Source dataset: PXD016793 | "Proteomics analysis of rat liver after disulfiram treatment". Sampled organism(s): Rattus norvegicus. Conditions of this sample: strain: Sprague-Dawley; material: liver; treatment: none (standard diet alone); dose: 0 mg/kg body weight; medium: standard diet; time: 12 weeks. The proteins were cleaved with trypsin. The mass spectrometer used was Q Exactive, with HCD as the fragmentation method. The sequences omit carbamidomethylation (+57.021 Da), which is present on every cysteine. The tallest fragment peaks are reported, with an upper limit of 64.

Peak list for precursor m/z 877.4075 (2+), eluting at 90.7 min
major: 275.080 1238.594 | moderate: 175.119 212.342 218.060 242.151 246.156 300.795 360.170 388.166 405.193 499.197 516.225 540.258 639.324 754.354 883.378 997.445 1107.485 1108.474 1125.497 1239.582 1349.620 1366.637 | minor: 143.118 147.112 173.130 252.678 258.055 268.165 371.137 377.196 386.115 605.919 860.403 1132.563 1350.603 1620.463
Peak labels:
175.119	y1 +R
246.156	y2 +A
377.196	y3 +M
540.258	y4 +Y
639.324	y5 +V
754.354	y6 +D
997.445	y8 +NE
1125.497	y9 +Q
1238.594	y10 +L
1366.637	y11 +Q
218.060	b2 +CG
275.080	b3 +G
388.166	b4 +L
516.225	b5 +Q
360.170	y3-NH3
1107.485	y9-H2O
1108.474	y9-NH3
1349.620	y11-NH3
499.197	b5-NH3
242.151	internal-LQ
Hits:
- CGGLQLQNEDVYMAR (near certain)
Mods: only the fixed ones
Elemental formula: C72H116N22O25S2
Calculated mass: 1752.7923 Da
Intensity explained: 73%
Backbone bonds with an ion: 12 of 14
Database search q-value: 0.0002
Order not fixed by the main ion series: C1-G2, N8-E9